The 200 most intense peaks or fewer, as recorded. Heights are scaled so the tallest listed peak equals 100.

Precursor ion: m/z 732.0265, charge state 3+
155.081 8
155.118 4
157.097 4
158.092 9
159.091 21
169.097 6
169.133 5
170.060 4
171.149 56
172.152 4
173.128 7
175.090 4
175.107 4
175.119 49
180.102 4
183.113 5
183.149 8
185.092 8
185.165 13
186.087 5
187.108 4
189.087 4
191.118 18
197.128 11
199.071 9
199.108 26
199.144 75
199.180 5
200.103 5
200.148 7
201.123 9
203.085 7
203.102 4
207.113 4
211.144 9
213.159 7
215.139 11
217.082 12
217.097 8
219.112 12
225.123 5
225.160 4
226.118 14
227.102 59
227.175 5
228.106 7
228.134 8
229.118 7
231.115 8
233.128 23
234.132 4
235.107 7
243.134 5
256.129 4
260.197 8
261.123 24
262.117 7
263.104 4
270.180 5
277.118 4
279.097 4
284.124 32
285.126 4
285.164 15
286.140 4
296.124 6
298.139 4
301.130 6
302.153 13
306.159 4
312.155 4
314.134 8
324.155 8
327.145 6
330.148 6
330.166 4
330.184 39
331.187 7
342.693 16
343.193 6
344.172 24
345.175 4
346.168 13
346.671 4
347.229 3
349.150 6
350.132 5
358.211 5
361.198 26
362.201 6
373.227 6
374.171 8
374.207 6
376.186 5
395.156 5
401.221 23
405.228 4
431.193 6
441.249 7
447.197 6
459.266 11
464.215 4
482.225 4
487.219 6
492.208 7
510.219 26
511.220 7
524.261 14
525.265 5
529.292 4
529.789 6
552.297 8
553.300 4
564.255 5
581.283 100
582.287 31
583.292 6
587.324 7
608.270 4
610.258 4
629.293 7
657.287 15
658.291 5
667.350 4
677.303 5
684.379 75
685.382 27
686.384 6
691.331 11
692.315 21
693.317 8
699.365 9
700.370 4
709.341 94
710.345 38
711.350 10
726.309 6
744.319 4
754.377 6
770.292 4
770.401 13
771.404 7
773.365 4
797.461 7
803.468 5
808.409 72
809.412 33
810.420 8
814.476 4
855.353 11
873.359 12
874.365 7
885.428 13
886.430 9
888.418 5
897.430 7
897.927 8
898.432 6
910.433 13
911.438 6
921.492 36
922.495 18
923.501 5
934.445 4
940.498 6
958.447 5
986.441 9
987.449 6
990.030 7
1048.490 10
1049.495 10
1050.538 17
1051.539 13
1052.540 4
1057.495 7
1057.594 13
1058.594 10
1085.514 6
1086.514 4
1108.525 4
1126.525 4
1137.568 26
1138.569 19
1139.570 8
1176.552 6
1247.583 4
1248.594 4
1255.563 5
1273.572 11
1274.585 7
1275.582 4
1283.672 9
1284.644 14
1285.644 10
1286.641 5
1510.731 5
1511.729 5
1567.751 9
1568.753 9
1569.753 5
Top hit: VVMAPEGPEFSELVQGYWR
Conf.: 99%
Modified residues: none; Formula: C101H148N24O29S; Theoretical neutral mass: 2193.0565 Da; Precursor mass error: +0.5 ppm; Backbone bonds with an ion: 15 of 18; Protein match: Aldo/keto reductase (VSAL_II0467, B6ER90); Position in protein: 4-22; Taxon: Aliivibrio salmonicida; Order taken from the database: P5-E6, P8-E9
Fragment matches:
581.283 y4+
709.341 y5+
199.144 b2+
808.409 y6+
227.102 internal PE
171.149 a2+
175.119 y1+
330.184 b3+
710.345 y5+ isotope
921.492 y7+
809.412 y6+ isotope
284.124 internal PEG
582.287 y4+ isotope
1137.568 y9+
361.198 y2+
510.219 internal PEGPE
199.108 internal PE-CO
344.172 y2-NH3+
401.221 b4+
159.091 immonium W
692.315 y5-NH3+
1138.569 y9+ isotope
922.495 y7+ isotope
1050.538 y8+
657.287 internal PEGPEF
1284.644 y10+
524.261 y3+
302.153 internal VMA
910.433 b9+
185.165 internal LV-CO
1051.539 y8+ isotope
217.082 internal SE
1273.572 b12+
215.139 internal EL-CO
1285.644 y10+ isotope
711.350 y5+ 2nd isotope
199.071 internal SE-H2O
158.092 y1-NH3+
1567.751 y13+
1568.753 y13+ isotope
897.927 y15++ isotope
228.134 internal VQ
155.081 internal GP
374.171 internal PEF
693.317 y5-NH3+ isotope
217.097 internal FS-H2O
1139.570 y9+ 2nd isotope
231.115 internal VM
810.420 y6+ 2nd isotope
897.430 y15++
1057.495 b10+
200.148 b2+ isotope
235.107 internal FS
203.085 internal MA
213.159 internal LV
1274.585 b12+ isotope
228.106 internal PE isotope
331.187 b3+ isotope
511.220 internal PEGPE isotope
169.097 internal AP
898.432 y15++ 2nd isotope
373.227 a4+
583.292 y4+ 2nd isotope
911.438 b9+ isotope
431.193 internal GPEF
349.150 internal QGY
362.201 y2+ isotope
923.501 y7+ 2nd isotope
186.087 internal QG
1510.731 y12+
1255.563 b12-H2O+
225.123 internal EL-H2O
658.291 internal PEGPEF isotope
564.255 y4-NH3+
888.418 y15-H2O++
1569.753 y13+ 2nd isotope
1511.729 y12+ isotope
525.265 y3+ isotope
243.134 internal EL
1286.641 y10+ 2nd isotope
172.152 a2+ isotope
207.113 internal FS-CO
312.155 internal SEL-H2O
330.166 internal SEL
298.139 internal APE
1275.582 b12+ 2nd isotope
189.087 internal SE-CO
175.090 internal MA-CO
1126.525 b11-H2O+
285.126 internal PEG isotope
277.118 internal EF
1052.540 y8+ 2nd isotope
345.175 y2-NH3+ isotope

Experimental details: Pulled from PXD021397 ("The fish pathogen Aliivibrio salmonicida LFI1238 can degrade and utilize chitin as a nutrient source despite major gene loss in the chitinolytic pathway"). The sample analysed here came from Aliivibrio salmonicida LFI1238. The sample: strain: LFI1238; medium: minimal medium with 1% beta-chitin as sole carbon source; time: mid-exponential phase. Protein digestion was performed with trypsin. Instrument: Q Exactive, HCD.